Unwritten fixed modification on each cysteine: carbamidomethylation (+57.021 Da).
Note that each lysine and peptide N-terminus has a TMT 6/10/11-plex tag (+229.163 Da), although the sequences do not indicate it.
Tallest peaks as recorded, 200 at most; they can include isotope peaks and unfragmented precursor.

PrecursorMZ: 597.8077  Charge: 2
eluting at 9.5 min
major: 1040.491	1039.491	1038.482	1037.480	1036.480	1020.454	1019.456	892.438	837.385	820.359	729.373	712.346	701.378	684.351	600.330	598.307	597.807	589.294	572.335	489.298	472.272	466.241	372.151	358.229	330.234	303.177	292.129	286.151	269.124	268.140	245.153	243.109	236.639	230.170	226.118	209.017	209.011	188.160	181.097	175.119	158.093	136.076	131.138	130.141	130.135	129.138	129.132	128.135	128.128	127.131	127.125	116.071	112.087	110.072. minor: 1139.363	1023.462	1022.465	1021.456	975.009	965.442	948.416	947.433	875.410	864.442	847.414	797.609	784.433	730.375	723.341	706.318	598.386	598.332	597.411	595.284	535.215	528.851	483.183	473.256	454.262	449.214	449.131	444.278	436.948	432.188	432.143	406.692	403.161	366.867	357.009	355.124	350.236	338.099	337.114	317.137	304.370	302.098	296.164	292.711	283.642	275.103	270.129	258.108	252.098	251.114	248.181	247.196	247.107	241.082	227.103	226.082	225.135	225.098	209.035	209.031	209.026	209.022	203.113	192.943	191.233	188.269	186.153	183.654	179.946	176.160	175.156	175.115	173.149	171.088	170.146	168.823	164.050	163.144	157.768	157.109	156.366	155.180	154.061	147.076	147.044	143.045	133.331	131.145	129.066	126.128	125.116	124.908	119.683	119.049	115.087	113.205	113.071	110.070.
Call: QNQEYQR [99%]
Theoretical neutral mass: 1193.5992 Da
Precursor mass error: +1.4 ppm
Protein match: Keratin, type I cytoskeletal 19 (KRT19, P08727)
Position in protein: 359-365
Organism: Homo sapiens
Order taken from the database: none
Assigned peaks: 112.087 [Imm-R-NH3] | 126.128 [reporter] | 127.125 [reporter] | 127.131 [reporter] | 128.128 [reporter] | 128.135 [reporter] | 129.132 [reporter] | 129.138 [reporter] | 130.135 [reporter] | 130.141 [reporter] | 131.138 [reporter] | 131.145 [reporter] | 136.076 [Imm-Y] | 157.109 [y1-H2O] | 158.093 [y1-NH3] | 175.119 [y1] | 230.170 [tag ion] | 243.109 [int(NQ)] | 258.108 [int(QE)] | 286.151 [y2-NH3] | 292.129 [int(YQ)] | 303.177 [y2] | 330.234 [a1] | 358.229 [b1] | 372.151 [int(NQE)] | 444.278 [a2] | 449.214 [y3-NH3] | 454.262 [b2-H2O] | 466.241 [y3] | 472.272 [b2] | 535.215 [int(NQEY)] | 572.335 [a3] | 589.294 [parent-NH3^2+] | 595.284 [y4] | 597.807 [parent^2+] | 598.307 [parent^2+ 13C] | 600.330 [b3] | 701.378 [a4] | 706.318 [y5-NH3] | 712.346 [b4-NH3] | 723.341 [y5] | 729.373 [b4] | 730.375 [b4 13C] | 820.359 [y6-NH3] | 837.385 [y6] | 864.442 [a5] | 875.410 [b5-NH3] | 892.438 [b5]

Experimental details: Species sampled: Homo sapiens. Recorded for this sample: run type: fraction series; material: cells; fraction: 8. Enzyme used for proteolysis: trypsin. Measured on Q Exactive HF (HCD).